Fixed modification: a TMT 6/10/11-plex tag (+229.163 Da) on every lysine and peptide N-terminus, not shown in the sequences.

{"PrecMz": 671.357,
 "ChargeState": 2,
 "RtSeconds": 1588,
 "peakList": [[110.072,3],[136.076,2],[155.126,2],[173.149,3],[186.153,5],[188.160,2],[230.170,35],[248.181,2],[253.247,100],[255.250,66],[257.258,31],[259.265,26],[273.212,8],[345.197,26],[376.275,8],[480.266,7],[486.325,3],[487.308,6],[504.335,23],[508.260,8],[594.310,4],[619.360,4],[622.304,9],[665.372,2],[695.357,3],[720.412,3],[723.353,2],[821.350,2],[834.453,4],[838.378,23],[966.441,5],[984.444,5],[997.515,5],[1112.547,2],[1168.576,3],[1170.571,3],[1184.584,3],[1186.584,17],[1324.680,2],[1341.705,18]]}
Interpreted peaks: 136.076 = immonium Y, 230.170 = tag ion, 345.197 = b1, 376.275 = y1, 480.266 = a2, 486.325 = y2-H2O, 487.308 = y2-NH3, 504.335 = y2, 508.260 = b2, 594.310 = a3, 619.360 = y3, 622.304 = b3, 695.357 = a4, 720.412 = y4, 723.353 = b4, 821.350 = b5-NH3, 834.453 = y5, 838.378 = b5, 966.441 = b6, 997.515 = y6, 1341.705 = precursor
Likeliest peptide: DYNTDQK [almost certain, 99%]
Modifications: only the fixed ones | Molecular formula: C52[13C]8H94N12[15N]2O20 | Share of listed intensity explained: 41% | Bonds covered: 6 of 6 | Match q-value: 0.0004 | Source protein: Mitochondrial porin (KIW84_011940, A0A9D5BGC6) | Location: 22-28 | Protein's organism: Pisum sativum | Observed mass: 1340.699 Da

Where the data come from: Organism: Lathyrus oleraceus subsp. oleraceus. Experimental condition: material: seed protein isolate. Digested with trypsin. Note that the instrument was Q Exactive.